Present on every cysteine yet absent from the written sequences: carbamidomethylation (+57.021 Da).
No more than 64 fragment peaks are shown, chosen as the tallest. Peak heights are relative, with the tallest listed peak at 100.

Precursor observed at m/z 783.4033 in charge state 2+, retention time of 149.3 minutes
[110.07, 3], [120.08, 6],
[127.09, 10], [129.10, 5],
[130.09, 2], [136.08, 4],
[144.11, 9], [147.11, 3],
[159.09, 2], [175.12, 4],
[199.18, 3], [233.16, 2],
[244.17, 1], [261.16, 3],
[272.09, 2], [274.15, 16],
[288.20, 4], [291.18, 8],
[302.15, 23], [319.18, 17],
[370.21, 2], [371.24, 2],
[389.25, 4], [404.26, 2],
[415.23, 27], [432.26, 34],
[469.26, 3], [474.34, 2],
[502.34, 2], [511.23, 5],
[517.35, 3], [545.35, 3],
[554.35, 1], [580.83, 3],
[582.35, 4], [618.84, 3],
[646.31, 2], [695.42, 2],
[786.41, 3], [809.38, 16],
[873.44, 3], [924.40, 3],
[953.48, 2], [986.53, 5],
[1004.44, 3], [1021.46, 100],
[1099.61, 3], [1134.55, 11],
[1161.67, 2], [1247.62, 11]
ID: [Carbamyl]-KFLIPDYNDEIR
Match confidence: secure
Alternative assignments: -
Mods: carbamylation on the N-terminus; Formula: C71H108N18O22; Monoisotopic mass: 1564.7886 Da; Precursor error: +2.2 ppm; Matched intensity: 76%; Protein match: KH domain-containing, RNA-binding, signal transduction-associated protein 3 (KHDRBS3, O75525); Position in protein: 153-164
Annotation:
immonium F 120.08
immonium Y 136.08
a1 144.11
y1 175.12
int. FL-CO 233.16
int. FL 261.16
y2 288.20
a2 291.18
b2-NH3 302.15
b2 319.18
b6-H2O^2 370.21
a3 404.26
b3-NH3 415.23
b3 432.26
y8^2 511.23
b4 545.35
y5 646.31
y6 809.38
y7 924.40
y8-NH3 1004.44
y8 1021.46
y9 1134.55
y10 1247.62

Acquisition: The sample under study is from Homo sapiens. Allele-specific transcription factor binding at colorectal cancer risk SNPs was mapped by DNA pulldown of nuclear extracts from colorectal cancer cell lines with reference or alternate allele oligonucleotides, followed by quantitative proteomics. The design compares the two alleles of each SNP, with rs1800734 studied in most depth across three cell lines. The sample: strain: LoVo. Digestion enzyme: trypsin. Spectra were acquired by HCD fragmentation.